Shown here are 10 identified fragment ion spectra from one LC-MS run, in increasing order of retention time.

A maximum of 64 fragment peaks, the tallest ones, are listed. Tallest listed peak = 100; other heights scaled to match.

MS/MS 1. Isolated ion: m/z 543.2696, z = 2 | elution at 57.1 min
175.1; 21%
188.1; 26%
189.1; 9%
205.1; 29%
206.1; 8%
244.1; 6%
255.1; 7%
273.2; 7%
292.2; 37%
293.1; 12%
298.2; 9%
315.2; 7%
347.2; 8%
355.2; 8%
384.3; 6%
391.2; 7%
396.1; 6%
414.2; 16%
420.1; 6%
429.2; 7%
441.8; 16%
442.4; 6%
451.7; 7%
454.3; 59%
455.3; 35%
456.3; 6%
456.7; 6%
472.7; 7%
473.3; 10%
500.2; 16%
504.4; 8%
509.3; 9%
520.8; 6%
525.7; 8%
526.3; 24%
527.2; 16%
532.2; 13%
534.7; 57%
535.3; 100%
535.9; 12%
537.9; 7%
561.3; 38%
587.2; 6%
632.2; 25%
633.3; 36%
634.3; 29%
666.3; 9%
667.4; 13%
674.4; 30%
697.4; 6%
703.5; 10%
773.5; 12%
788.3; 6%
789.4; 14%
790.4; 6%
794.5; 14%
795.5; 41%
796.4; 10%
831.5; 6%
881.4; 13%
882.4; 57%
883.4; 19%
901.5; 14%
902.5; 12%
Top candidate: SPIRPDQSW, 99%
Precursor mass error: -5.1 ppm; Backbone bonds with an ion: 7 of 8; Neutral mass: 1084.525 Da
Labelled peaks:
y(1)-NH3	188.1
y(1)	205.1
y(2)	292.2
b(3)	298.2
y(3)	420.1
b(4)	454.3
y(4)	535.3
y(5)	632.2
b(6)	666.3
y(6)	788.3
b(7)	794.5
b(8)	881.4
y(7)	901.5

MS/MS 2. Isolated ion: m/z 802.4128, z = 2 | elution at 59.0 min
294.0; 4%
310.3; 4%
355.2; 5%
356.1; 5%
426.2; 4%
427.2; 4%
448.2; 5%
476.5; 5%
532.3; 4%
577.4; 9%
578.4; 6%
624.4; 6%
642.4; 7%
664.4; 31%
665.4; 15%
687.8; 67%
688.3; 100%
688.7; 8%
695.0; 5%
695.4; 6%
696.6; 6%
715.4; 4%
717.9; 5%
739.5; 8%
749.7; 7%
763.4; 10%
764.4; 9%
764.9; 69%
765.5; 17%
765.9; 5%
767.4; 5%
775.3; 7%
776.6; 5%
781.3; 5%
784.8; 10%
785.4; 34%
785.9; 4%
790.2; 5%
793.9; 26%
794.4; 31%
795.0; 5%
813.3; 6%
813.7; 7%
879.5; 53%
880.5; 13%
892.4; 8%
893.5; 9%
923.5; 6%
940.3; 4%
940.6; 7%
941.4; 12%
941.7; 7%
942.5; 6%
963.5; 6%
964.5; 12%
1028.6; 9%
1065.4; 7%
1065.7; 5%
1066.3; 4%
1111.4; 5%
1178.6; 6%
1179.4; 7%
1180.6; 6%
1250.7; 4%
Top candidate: AVLAANTAEVSTSDVR, 90%
Precursor mass error: -6.4 ppm; Backbone bonds with an ion: 8 of 15; Neutral mass: 1602.811 Da
Labelled peaks:
b(4)	355.2
b(5)	426.2
y(4)	476.5
y(5)	577.4
b(7)-NH3	624.4
y(6)	664.4
y(6) 13C	665.4
b(8)-NH3	695.4
y(7)	763.4
parent-NH3 2+	794.4
y(8)	892.4
b(10)-NH3	923.5
b(10)	940.6
y(9)	963.5
y(11)	1178.6

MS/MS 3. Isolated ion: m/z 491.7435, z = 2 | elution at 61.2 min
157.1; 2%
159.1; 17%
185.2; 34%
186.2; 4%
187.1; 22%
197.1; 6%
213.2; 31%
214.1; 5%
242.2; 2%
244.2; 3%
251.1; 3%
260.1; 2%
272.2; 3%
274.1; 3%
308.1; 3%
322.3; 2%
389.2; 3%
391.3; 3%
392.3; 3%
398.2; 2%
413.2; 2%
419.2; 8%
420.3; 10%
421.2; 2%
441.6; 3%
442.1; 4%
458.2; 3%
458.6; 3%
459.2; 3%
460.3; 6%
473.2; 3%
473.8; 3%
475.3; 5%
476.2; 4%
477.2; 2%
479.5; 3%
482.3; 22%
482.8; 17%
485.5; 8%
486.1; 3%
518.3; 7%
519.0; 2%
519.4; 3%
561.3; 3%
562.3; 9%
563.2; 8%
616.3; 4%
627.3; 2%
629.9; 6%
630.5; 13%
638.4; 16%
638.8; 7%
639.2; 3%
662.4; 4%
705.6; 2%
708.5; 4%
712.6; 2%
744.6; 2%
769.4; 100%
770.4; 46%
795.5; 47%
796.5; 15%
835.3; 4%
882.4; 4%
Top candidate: VIGGDSMFR with an M+1 precursor, 95%
Backbone bonds with an ion: 3 of 8; Neutral mass: 981.472 Da (M+1 peak)
Labelled peaks:
y(1)-H2O	157.1
a(2)	185.2
b(2)	213.2
a(3)	242.2
y(2)	322.3
parent-H2O 2+	482.3
y(5)-NH3	638.4
y(7)	769.4
y(7) 13C	770.4
y(8)	882.4

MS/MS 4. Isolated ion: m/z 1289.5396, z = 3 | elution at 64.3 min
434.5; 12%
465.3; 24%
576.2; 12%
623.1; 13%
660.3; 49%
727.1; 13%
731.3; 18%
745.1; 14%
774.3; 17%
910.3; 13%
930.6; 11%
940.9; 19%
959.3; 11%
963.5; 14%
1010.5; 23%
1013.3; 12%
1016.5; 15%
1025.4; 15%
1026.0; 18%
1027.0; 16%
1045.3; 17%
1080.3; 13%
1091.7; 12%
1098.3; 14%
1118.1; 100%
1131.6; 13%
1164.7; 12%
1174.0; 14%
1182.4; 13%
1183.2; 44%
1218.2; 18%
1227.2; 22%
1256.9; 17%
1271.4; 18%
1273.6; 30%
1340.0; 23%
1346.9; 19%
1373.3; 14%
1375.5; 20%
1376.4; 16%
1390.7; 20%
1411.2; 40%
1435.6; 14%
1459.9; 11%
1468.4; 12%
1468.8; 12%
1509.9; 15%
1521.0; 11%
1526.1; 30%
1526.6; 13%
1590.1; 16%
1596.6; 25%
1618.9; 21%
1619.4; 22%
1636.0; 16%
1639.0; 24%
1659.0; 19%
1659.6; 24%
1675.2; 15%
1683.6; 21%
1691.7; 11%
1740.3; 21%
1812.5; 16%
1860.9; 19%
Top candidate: EGGGSLEGQDDAADEAEGQTENEDSSEKAEGLPEASEK with an M+1 precursor, 90%
Backbone bonds with an ion: 14 of 37; Neutral mass: 3865.597 Da (M+1 peak)
Labelled peaks:
y(6)	660.3
y(14) 2+	731.3
b(10)	930.6
y(9) or b(20) 2+	959.3
y(19) 2+	1025.4
b(11)	1045.3
b(12)-H2O	1098.3
y(21) 2+	1118.1
y(22) 2+	1182.4
y(23) 2+	1218.2
y(24)-H2O 2+	1273.6
y(25) 2+	1340.0
y(26) 2+	1375.5
y(27) 2+	1411.2
y(28) 2+	1468.8
y(29) 2+	1526.1
y(30) 2+	1590.1
y(31) 2+	1618.9
y(32) 2+	1683.6

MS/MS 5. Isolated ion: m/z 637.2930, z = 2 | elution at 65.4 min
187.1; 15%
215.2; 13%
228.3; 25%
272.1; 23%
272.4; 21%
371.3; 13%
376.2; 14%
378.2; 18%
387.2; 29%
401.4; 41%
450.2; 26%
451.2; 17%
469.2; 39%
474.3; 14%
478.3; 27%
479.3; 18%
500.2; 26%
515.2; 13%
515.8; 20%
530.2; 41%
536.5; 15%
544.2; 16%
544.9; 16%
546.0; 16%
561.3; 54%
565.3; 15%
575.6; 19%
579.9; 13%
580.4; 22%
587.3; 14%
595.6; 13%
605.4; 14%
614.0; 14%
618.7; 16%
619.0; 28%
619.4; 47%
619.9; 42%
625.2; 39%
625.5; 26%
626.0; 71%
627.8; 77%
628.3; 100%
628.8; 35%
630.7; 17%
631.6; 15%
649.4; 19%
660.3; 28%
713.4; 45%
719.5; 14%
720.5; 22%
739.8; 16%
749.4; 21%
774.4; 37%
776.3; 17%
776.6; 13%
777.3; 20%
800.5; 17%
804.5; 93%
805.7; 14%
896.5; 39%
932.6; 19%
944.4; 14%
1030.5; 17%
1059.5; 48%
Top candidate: [+27.9949]-TEAGLNVC[+57.0215]EPR, 85% or none of these, 15%
Precursor mass error: -4.2 ppm; Backbone bonds with an ion: 7 of 10; Neutral mass: 1272.571 Da
Labelled peaks:
y(2)	272.1
b(4)	387.2
y(3)	401.4
b(5)	500.2
y(4)	561.3
parent-H2O 2+	628.3
y(5)	660.3
b(7)	713.4
y(6)	774.4
y(8)	944.4

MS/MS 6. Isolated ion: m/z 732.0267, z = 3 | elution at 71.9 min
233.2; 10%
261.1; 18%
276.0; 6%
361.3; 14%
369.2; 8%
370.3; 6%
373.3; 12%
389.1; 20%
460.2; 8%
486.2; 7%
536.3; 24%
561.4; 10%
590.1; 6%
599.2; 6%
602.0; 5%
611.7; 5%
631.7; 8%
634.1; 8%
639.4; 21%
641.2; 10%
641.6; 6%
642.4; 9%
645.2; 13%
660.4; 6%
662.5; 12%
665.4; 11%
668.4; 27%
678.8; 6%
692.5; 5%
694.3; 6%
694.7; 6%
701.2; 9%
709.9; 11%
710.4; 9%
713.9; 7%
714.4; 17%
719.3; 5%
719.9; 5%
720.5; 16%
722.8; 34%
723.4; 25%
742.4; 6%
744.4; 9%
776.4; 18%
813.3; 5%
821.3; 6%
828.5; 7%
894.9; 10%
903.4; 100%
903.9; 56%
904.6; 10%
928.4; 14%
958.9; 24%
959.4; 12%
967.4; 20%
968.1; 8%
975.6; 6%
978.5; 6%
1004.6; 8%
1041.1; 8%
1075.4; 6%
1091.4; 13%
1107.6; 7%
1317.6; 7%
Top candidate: IFQPPHGVQN[+0.9840]GNQNTTVWR, 90%
Precursor mass error: -6.0 ppm; Backbone bonds with an ion: 11 of 18; Neutral mass: 2193.058 Da
Labelled peaks:
a(2)	233.2
b(2)	261.1
y(2) or a(3)	361.3
b(3) or b(7) 2+	389.1
y(3)	460.2
b(4)	486.2
y(4)	561.4
y(5)	662.5
b(6)	720.5
y(6)	776.4
y(16) 2+	903.4
y(17) 2+	967.4
b(9)	1004.6
y(18) 2+	1041.1
y(9)	1075.4

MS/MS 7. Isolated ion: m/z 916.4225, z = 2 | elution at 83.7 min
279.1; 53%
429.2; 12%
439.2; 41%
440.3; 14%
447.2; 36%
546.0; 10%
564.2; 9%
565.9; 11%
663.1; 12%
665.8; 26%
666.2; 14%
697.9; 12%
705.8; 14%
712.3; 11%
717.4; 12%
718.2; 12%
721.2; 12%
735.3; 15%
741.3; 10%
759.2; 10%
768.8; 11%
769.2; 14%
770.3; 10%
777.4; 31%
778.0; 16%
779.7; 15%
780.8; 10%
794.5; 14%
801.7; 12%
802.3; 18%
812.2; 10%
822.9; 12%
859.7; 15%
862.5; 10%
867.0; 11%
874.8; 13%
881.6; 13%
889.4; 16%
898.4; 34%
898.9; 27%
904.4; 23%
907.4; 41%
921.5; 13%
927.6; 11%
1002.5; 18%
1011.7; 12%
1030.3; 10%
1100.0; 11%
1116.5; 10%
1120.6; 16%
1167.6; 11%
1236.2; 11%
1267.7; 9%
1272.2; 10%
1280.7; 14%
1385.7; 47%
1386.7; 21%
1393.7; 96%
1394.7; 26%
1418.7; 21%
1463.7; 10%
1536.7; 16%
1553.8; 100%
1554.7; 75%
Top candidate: TGQC[+57.0215]PATNTVHLLC[+57.0215]PY, 99%
Precursor mass error: -4.8 ppm; Backbone bonds with an ion: 7 of 15; Neutral mass: 1830.830 Da
Labelled peaks:
y(2)	279.1
b(4)-H2O	429.2
y(3)	439.2
y(3) 13C	440.3
b(4)	447.2
b(14) 2+	777.4
b(8)-H2O	812.2
parent-H2O 2+	907.4
y(8)	1002.5
y(9)	1116.5
b(11)	1167.6
b(12)	1280.7
y(12)	1385.7
y(12) 13C	1386.7
b(13)	1393.7
b(13) 13C	1394.7
b(14)-NH3	1536.7
b(14)	1553.8
b(14) 13C	1554.7

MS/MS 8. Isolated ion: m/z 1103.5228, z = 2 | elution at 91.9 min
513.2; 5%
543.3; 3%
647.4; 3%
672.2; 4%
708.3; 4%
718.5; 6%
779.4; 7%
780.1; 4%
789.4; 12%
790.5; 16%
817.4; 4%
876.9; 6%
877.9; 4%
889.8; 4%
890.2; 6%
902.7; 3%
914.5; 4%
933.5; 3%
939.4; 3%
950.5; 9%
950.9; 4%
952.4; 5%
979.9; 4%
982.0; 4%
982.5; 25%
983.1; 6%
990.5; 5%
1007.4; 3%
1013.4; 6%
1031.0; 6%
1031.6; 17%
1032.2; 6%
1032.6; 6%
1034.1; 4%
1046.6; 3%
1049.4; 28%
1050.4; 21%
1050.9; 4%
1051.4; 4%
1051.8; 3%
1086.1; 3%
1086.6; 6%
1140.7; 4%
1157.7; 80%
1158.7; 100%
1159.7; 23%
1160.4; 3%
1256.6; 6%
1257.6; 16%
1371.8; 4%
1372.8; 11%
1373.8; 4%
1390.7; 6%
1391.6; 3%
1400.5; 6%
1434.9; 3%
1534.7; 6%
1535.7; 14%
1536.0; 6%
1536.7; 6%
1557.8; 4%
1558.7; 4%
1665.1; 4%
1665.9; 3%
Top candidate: N[+0.9840]GAPTTEYDVPASIAANSDIAK, 90%
Precursor mass error: -5.7 ppm; Backbone bonds with an ion: 10 of 21; Neutral mass: 2205.031 Da
Labelled peaks:
b(6)	543.3
y(6)	647.4
b(7)	672.2
y(7)	718.5
y(8)	789.4
b(8)-H2O	817.4
y(9)	902.7
b(9)	950.5
y(19) 2+	982.0
b(10)-H2O	1031.6
b(10)	1049.4
b(10) 13C	1050.4
y(12)-NH3	1140.7
y(12)	1157.7
y(13)	1256.6
y(14)	1371.8
b(14)-NH3	1400.5
y(15)	1534.7

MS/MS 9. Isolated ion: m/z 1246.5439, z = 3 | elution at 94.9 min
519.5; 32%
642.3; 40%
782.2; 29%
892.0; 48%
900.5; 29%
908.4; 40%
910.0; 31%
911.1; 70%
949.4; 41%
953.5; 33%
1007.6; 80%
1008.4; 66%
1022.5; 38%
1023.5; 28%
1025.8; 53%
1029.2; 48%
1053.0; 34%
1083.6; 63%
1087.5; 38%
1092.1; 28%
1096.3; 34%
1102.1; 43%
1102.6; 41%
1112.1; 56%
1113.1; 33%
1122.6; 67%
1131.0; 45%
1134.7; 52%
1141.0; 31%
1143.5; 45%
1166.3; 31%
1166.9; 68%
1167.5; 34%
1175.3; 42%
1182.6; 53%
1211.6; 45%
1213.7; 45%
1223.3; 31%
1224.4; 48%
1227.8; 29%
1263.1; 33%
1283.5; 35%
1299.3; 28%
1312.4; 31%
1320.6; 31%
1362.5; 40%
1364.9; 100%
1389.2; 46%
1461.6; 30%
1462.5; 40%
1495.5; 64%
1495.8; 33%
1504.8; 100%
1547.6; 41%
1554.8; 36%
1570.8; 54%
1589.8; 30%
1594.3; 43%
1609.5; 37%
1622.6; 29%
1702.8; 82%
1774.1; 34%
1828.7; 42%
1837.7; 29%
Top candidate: VSNDELAC[+57.0215]AGC[+57.0215]LDGAGASHATAIALAGC[+57.0215]DEFGNEQGK with an M+1 precursor, 90%
Backbone bonds with an ion: 9 of 36; Neutral mass: 3736.610 Da (M+1 peak)
Labelled peaks:
y(8)	908.4
y(22) 2+	1102.6
y(24) 2+	1166.9
b(25) 2+	1213.7
y(25) 2+	1224.4
y(28) 2+	1389.2
b(14)	1462.5
y(14)	1495.5
y(30) 2+	1504.8

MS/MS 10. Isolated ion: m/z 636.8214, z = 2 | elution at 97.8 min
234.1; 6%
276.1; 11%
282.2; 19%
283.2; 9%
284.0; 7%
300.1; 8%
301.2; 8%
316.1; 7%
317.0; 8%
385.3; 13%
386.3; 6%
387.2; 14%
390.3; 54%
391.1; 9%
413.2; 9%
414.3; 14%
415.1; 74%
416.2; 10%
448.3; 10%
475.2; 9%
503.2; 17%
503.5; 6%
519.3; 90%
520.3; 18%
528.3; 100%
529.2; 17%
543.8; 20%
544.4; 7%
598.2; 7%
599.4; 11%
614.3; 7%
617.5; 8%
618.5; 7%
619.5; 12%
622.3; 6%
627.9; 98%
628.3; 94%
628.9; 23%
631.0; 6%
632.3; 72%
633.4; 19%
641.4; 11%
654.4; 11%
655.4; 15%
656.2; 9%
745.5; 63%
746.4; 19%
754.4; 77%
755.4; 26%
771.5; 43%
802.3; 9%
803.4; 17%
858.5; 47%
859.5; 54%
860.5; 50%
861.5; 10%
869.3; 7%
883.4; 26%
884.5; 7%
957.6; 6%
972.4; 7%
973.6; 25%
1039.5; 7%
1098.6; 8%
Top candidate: [+27.9949]-DGDVLLLENTR, 90%
Precursor mass error: -5.9 ppm; Backbone bonds with an ion: 8 of 10; Neutral mass: 1271.628 Da
Labelled peaks:
y(2)	276.1
b(3)	316.1
a(4)	387.2
y(3)	390.3
y(3) 13C	391.1
b(4)	415.1
b(4) 13C	416.2
y(4)	519.3
y(4) 13C	520.3
b(5)	528.3
b(5) 13C	529.2
y(5)-H2O	614.3
parent-H2O 2+	627.9
y(5)	632.3
y(5) 13C	633.4
b(6)	641.4
y(6)	745.5
y(6) 13C	746.4
b(7)	754.4
b(7) 13C	755.4
y(7)	858.5
b(8)	883.4
b(8) 13C	884.5
y(8)	957.6
b(10)	1098.6

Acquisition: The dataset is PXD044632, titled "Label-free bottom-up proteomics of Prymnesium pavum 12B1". The sample comes from Prymnesium parvum. Sample details: strain: 12B1; material: lyophilized cell pellet; extract: tryptic peptides (urea/SDS lysate). The peptides result from digestion with trypsin. Instrument = Orbitrap Fusion; fragmentation = CID. Fragment tolerance: 0.5 m/z.